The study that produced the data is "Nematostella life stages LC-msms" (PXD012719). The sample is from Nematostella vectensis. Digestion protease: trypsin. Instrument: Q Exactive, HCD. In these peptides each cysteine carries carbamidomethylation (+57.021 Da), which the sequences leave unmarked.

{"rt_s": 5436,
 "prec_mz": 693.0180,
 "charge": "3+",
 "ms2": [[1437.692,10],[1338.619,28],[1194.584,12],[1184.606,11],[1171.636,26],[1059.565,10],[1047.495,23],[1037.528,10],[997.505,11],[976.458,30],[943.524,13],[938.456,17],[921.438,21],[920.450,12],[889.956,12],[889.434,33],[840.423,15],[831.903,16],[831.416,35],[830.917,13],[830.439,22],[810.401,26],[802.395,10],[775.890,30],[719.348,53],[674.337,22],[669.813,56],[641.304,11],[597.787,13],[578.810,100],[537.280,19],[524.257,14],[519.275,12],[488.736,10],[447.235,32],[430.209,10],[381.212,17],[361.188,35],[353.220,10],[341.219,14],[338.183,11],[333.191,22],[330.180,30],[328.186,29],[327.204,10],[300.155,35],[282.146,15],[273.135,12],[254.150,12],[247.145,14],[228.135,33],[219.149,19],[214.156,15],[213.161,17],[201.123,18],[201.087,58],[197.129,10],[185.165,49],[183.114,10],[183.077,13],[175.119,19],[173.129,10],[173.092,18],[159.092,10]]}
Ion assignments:
175.119: y1 +R
338.183: y2 +Y
537.280: y4 +AQ
674.337: y5 +H
802.395: y6 +Q
889.434: y7 +S
976.458: y8 +S
488.736: y8 2+
1047.495: y9 +A
524.257: y9 2+
597.787: y10 2+ +F
641.304: y11 2+ +S
1338.619: y12 +G
669.813: y12 2+
1437.692: y13 +V
719.348: y13 2+
775.890: y14 2+ +I
201.087: b2 +EA
300.155: b3 +V
830.917: y15-H2O 2+
183.077: b2-H2O
282.146: b3-H2O
381.212: b4-H2O
173.092: a2
185.165: int IV-CO
213.161: int IV
228.135: int VQ
327.204: int VVQ
341.219: int VQI
Rank 1: EAVVQIVGSFASSQHAQYR (99%)
Mods: none
Molecular formula: C91H141N27O29
Calculated mass: 2076.0389 Da
Precursor mass error: -3.2 ppm
Matched intensity: 50%
Measured neutral mass: 2076.032 Da